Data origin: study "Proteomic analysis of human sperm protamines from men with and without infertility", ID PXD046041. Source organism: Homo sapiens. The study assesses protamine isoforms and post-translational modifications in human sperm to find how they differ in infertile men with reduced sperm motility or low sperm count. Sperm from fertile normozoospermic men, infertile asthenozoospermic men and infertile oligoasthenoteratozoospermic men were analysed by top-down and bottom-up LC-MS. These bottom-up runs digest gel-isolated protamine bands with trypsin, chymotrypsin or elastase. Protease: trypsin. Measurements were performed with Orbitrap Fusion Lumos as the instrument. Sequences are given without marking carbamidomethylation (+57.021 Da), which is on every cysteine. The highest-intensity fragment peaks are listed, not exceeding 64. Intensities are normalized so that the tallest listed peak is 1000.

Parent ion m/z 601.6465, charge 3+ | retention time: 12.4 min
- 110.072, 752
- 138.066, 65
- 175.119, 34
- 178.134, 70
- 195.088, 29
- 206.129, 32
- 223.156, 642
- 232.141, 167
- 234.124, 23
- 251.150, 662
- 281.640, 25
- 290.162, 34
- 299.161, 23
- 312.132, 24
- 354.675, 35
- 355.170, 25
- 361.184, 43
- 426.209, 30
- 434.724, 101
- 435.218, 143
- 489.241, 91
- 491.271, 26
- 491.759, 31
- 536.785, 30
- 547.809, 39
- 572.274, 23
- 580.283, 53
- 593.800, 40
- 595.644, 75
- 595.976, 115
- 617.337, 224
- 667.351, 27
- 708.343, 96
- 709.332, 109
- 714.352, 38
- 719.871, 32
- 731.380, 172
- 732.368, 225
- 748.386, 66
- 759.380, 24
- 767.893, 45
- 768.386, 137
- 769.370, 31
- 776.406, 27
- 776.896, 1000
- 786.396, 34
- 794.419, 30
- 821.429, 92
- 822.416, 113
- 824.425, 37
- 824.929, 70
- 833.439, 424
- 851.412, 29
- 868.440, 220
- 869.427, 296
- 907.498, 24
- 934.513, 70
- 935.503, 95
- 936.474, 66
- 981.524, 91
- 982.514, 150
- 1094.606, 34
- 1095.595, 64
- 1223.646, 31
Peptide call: HLGGSQQ[Deamidated]LLHNKQEGR - 65%; alternatively HLGGSQQLLHN[Deamidated]KQEGR - 25%
These differ only in where the modification sits.
Source protein: Semenogelin-1 (SEMG1, P04279); Residues: 99-114; Species: Homo sapiens
Matched peaks (top candidate): {"110.072": "immonium H", "175.119": "y1", "223.156": "a2", "232.141": "y2", "251.150": "b2", "281.640": "b6-H2O++", "290.162": "b3-H2O", "355.170": "b7++", "361.184": "y3", "426.209": "y7-NH3++", "434.724": "y7++", "489.241": "y4", "491.271": "y8++", "536.785": "b10++", "547.809": "y9++", "580.283": "b6", "593.800": "b11++", "595.644": "precursor-H2O+++", "595.976": "precursor-NH3+++", "617.337": "y5", "667.351": "y11-H2O++", "709.332": "b7", "714.352": "y6-NH3", "719.871": "y12++", "731.380": "y6", "748.386": "y13++", "767.893": "y14-H2O++", "768.386": "y14-NH3++", "776.896": "y14++", "786.396": "b14++", "794.419": "a8", "822.416": "b8", "824.425": "y15-H2O++", "824.929": "y15-NH3++", "833.439": "y15++", "851.412": "y7-NH3", "868.440": "y7", "907.498": "a9", "935.503": "b9", "981.524": "y8", "1094.606": "y9", "1223.646": "y10"}